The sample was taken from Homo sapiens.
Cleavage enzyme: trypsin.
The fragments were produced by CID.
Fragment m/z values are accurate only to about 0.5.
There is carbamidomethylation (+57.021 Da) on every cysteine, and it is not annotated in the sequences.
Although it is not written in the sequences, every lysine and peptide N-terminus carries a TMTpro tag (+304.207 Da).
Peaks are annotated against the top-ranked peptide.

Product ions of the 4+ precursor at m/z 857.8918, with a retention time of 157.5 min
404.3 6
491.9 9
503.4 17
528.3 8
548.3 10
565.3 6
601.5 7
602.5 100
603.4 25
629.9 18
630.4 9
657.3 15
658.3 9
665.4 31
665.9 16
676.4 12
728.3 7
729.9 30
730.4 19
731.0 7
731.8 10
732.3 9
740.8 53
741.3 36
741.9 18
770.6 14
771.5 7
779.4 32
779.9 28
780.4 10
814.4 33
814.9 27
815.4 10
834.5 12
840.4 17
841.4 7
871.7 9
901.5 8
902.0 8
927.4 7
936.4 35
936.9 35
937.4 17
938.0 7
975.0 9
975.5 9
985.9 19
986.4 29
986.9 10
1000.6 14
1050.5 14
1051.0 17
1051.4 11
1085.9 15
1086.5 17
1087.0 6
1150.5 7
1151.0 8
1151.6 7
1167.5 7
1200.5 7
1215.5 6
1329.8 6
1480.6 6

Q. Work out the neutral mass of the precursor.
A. It is 3427.538 Da, since (m/z − 1.00728) × 4 gives that value.

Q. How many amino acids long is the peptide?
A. A total of 28 residues.

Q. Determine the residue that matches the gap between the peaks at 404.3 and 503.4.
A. Difference 99.1, in line with valine (V) (residue mass 99.1).

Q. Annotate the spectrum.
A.
404.3 b1
503.4 b2
548.3 y4
565.3 b8(2+)
602.5 b3
603.4 b3+i
665.4 b10(2+)
676.4 y5
740.8 y13(2+)
770.6 b5
771.5 b5+i
779.4 b12(2+)
814.4 y14(2+)
834.5 y7
871.7 b6
901.5 b14(2+)
927.4 y16-18(2+)
936.4 y16(2+)
975.0 b15(2+)
985.9 y17(2+)
1000.6 b7
1050.5 y18(2+)
1085.9 y19(2+)
1167.5 y10
1329.8 b10
1480.6 y13

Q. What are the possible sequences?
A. VVVPATEEEAEVDEFPTDGEM[Oxidation]SAQEEDR
Est. probability: 99%
Other contenders: nothing close

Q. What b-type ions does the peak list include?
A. b1, b2, b3, b5, b6, b7, b8, b10, b12, b14 and b15.

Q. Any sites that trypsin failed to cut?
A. No missed sites.

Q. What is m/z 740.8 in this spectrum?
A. Ion y13(2+) is the peak at m/z 740.8: the last 13 residues (PTDGEMSAQEEDR), charge 2+.